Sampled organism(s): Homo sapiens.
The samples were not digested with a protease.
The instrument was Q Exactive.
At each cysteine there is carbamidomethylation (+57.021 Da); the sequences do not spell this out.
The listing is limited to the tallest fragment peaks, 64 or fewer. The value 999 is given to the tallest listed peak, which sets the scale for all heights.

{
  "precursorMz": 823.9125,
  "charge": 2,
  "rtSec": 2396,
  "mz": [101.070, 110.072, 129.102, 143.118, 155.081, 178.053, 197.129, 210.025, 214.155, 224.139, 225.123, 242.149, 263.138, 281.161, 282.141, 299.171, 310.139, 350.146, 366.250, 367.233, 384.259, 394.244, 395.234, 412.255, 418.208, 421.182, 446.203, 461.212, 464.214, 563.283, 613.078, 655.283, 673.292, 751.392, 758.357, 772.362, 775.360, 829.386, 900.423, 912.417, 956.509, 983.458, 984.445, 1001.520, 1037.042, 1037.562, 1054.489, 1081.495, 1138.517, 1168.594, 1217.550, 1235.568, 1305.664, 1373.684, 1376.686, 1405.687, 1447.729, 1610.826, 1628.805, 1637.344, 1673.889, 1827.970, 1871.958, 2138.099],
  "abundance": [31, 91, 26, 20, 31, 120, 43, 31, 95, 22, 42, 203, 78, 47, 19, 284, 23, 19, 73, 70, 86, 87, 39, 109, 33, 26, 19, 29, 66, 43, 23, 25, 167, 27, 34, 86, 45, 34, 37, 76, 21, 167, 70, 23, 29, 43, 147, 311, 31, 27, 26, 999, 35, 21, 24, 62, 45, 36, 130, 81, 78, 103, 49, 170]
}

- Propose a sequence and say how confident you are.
  * QLGLPGPPDVPDHAAY | 99%

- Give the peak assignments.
  461.212 is y4 | 673.292 is y6 | 772.362 is y7 | 984.445 is y9 | 1081.495 is y10 | 1138.517 is y11 | 1235.568 is y12 | 242.149 is b2 | 299.171 is b3 | 412.255 is b4 | 655.283 is y6-H2O | 1217.550 is y12-H2O | 224.139 is b2-H2O | 225.123 is b2-NH3 | 281.161 is b3-H2O | 282.141 is b3-NH3 | 394.244 is b4-H2O | 1168.594 is b12-H2O | 1305.664 is b13-H2O | 1376.686 is b14-H2O | 1447.729 is b15-H2O | 101.070 is a1 | 214.155 is a2 | 384.259 is a4 | 155.081 is int PG | 197.129 is int VP | 310.139 is int PPD | 350.146 is int PDH | 421.182 is int PDHA | 464.214 is int PGPPD | 563.283 is int PGPPDV | 110.072 is imm H

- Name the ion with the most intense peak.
  The signal at m/z 1235.568 corresponds to y12, namely the last 12 residues (PGPPDVPDHAAY), charge 1+.